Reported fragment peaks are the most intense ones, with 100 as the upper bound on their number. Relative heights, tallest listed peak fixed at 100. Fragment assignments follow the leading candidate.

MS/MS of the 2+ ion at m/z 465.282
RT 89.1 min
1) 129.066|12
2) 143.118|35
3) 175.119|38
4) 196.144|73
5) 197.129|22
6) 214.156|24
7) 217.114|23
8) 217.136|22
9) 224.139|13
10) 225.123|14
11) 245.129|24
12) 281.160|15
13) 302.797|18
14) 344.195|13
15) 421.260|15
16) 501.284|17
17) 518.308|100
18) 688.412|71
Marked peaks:
m/z 175.119: y1
m/z 421.260: y3
m/z 518.308: y4
m/z 688.412: y6
m/z 501.284: y4-NH3
m/z 224.139: b2-H2O
m/z 225.123: b2-NH3
m/z 281.160: b3-H2O
m/z 214.156: a2
m/z 217.136: internal-PF-CO
m/z 245.129: internal-PF
m/z 344.195: internal-PFV
Candidate peptides:
1. QLGIPFVR | 0.99
Modifications: none
Chemical formula: C44H72N12O10
Intensity explained: 67%
Backbone bonds with an ion: 4 of 7
Precursor neutral mass: 928.549 Da
Order taken from the database: Q1-L2, G3-I4, F6-V7

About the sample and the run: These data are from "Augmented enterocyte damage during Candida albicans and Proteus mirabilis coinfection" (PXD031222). Species in the dataset: Candida albicans and Proteus mirabilis HI4320. Experimental condition: strain: HI4320; medium: KBM cell culture medium; treatment: none (unconditioned medium); time: 5 h. Digestion was done with trypsin. Source instrument: Q Exactive HF.